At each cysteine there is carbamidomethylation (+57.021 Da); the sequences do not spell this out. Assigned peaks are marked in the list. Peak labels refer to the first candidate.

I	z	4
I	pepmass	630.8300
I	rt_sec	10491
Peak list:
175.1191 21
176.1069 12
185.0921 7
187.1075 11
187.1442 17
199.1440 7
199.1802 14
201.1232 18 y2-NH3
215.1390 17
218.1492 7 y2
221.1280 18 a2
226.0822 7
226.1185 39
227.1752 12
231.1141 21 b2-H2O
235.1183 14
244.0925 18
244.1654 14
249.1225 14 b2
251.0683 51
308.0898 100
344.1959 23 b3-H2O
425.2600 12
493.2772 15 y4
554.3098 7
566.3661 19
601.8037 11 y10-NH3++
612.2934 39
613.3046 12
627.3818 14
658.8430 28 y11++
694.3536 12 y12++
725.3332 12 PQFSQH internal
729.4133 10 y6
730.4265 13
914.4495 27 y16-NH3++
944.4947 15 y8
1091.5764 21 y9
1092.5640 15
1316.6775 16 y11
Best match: FTLIVTDVNEAPQFSQHVFQAK picked at isotope +1
Certainty: good
Lower-ranked matches: none
Modified residues: none
Elemental formula: C116H175N29O34
Monoisotopic mass: 2518.2856 Da
Backbone bonds with an ion: 8 of 21
Source protein: Cadherin-17 (CDH17, Q12864)
Location: 553-574
Observed mass: 2519.291 Da (M+1 peak)
Residues whose order the peaks leave open: F1-T2, L3-E10, P12-Q13, S15-Q16, H17-V18, F19-Q20, A21-K22

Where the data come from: Sample species: Homo sapiens. Sample conditions: material: colon mucosa biopsy (sigmoid); clinical group: ulcerative colitis (non-inflamed tissue); method: nanoLC C18, Q Exactive Plus, positive DDA, label-free. The protein sample was treated with trypsin for digestion. Precursor fragmentation: HCD.